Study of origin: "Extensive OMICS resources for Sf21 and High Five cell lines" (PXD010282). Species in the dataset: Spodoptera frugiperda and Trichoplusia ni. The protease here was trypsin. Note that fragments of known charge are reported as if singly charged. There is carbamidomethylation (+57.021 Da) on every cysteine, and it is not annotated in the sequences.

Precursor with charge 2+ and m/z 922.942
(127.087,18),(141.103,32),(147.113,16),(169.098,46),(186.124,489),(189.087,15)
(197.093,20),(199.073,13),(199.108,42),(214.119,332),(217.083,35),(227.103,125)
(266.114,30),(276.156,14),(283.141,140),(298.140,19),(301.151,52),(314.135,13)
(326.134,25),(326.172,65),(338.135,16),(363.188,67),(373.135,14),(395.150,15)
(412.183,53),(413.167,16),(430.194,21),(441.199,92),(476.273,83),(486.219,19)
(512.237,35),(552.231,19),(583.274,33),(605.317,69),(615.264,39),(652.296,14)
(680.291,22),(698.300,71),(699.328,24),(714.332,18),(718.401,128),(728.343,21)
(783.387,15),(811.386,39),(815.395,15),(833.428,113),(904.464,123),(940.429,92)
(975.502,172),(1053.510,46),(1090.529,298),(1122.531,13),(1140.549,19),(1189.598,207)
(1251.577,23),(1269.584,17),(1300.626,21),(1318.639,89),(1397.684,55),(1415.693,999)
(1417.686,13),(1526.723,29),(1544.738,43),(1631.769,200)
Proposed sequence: NVSEPEVDAADLELSEK
Confidence in the match: very strong, 99%
Molecular formula: C77H125N19O33
Calculated monoisotopic mass: 1843.8687 Da
Intensity explained: 85%
Backbone bonds with an ion: 15 of 16
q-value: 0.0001
Protein match: DNA-(apurinic or apyrimidinic site) endonuclease (LOC113508536, A0A7E5X477)
Neutral mass: 1843.869 Da
Stretches of unproven order: N1-V2
Marked peaks: 147.113 y1; 186.124 a2; 189.087 internal SE-28; 197.093 b2-17; 199.073 internal SE-18; 199.108 internal EP-28; 214.119 b2; 217.083 internal SE; 227.103 internal EP; 276.156 y2; 283.141 b3-18; 301.151 b3; 314.135 internal SEP; 326.172 internal PEV; 363.188 y3; 373.135 internal DAAD; 412.183 b4-18; 413.167 b4-17; 430.194 b4; 441.199 internal PEVD; 476.273 y4; 512.237 internal PEVDA; 583.274 internal PEVDAA; 605.317 y5; 718.401 y6; 833.428 y7; 904.464 y8; 975.502 y9; 1090.529 y10; 1189.598 y11; 1300.626 y12-18; 1318.639 y12; 1397.684 y13-18; 1415.693 y13; 1526.723 y14-18; 1544.738 y14; 1631.769 y15